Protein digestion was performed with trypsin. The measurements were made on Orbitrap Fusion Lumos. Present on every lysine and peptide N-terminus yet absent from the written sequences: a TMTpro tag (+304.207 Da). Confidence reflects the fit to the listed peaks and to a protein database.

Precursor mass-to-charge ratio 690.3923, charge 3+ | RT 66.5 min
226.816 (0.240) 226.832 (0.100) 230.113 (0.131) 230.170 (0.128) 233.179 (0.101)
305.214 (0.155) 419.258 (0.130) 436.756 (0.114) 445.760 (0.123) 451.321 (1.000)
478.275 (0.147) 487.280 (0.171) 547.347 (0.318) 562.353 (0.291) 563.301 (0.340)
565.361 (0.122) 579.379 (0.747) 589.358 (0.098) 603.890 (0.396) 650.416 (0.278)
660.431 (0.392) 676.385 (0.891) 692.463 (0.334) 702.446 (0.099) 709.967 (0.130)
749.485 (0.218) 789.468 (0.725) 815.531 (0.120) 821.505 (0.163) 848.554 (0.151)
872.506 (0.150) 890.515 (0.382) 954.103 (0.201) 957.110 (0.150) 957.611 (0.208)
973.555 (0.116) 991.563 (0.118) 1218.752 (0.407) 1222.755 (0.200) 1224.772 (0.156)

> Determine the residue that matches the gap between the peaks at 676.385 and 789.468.
That is a gap of 113.083, so it matches leucine or isoleucine (L/I) (residue mass 113.084).

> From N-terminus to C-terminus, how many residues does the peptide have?
It contains 12 residues.

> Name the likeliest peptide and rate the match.
1) EELLTTQEELQK, 99%

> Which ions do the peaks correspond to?
230.11 internal TQ | 305.21 intact tag | 451.32 y1 | 562.35 y2-NH3 | 563.30 b2 | 579.38 y2 | 676.39 b3 | 692.46 y3 | 789.47 b4 | 821.51 y4 | 872.51 b5-H2O | 890.52 b5 | 973.56 b6-H2O | 991.56 b6